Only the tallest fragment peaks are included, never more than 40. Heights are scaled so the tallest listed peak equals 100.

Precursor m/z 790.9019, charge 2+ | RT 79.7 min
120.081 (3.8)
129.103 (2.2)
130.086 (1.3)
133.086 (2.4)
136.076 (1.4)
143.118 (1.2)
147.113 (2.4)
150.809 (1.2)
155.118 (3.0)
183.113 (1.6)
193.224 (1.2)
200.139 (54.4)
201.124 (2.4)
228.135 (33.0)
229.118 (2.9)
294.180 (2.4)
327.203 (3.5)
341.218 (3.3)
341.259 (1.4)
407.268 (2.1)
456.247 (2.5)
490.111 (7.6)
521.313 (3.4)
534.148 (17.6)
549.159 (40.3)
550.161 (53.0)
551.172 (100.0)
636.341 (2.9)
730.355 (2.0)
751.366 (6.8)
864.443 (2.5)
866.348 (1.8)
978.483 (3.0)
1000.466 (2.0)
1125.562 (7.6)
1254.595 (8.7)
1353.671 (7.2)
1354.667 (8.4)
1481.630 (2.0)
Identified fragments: 200.14 a_2 | 228.14 b_2 | 1254.60 y_10 | 1354.67 y_11 13C | 1125.56 y_9 | 1353.67 y_11 | 751.37 y_6 | 120.08 immonium F | 327.20 b_3 | 521.31 y_4 | 978.48 y_8 | 636.34 y_5 | 456.25 b_4 | 864.44 y_7 | 294.18 y_2 | 147.11 y_1 | 129.10 y_1-H2O | 407.27 y_3 | 130.09 y_1-NH3
Sequences that fit:
  (cam)-GLVEFNLDDNLFK, probability 0.70
Measured neutral mass: 1579.789 Da

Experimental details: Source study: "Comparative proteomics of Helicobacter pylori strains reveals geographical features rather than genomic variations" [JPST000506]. Recorded for this sample: organism: Helicobacter pylori. The protease here was trypsin.